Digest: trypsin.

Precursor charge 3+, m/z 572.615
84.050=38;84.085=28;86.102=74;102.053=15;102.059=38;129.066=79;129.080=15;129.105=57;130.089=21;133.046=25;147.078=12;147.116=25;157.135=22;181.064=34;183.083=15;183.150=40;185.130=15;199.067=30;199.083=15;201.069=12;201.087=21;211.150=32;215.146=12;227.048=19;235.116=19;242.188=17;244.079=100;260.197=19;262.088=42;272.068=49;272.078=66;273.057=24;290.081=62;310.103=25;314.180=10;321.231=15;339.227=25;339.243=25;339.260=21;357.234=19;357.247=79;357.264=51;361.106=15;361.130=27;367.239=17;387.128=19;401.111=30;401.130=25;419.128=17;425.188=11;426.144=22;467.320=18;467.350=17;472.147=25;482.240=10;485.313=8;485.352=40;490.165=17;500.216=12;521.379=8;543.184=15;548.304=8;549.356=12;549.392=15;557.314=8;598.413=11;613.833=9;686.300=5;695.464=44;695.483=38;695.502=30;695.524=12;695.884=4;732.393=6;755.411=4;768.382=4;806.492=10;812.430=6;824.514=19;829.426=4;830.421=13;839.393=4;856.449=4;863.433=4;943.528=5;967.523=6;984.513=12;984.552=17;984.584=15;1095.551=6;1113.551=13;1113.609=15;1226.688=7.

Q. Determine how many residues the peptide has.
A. Residues: 14.

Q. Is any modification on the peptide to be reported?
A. Yes. Modification list: carbamidomethylation on C2 and carbamidomethylation on C7.

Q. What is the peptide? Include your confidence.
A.
  EC[Carbamidomethyl]EAIEC[Carbamidomethyl]EPIKPLK (confidence 0.99)

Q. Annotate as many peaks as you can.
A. 357.247: y3; 290.081: b2; 272.068: b2-H2O; 262.088: a2; 485.352: y4; 695.483: y6; 401.111: b3-H2O; 472.147: b4-H2O; 130.089: y1-NH3; 260.197: y2; 824.514: y7; 419.128: b3; 490.165: b4; 242.188: y2-H2O; 984.552: y8; 102.053: a1; 1113.609: y9; 500.216: internal C[Carbamidomethyl]EPI; 613.833: y10^2; 548.304: y9-H2O^2; 1226.688: y10; 967.523: y8-NH3

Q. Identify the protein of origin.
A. NADH dehydrogenase (BIZ48_04810, A0A1Q9J9H5, Helicobacter pylori), residues 729 to 742.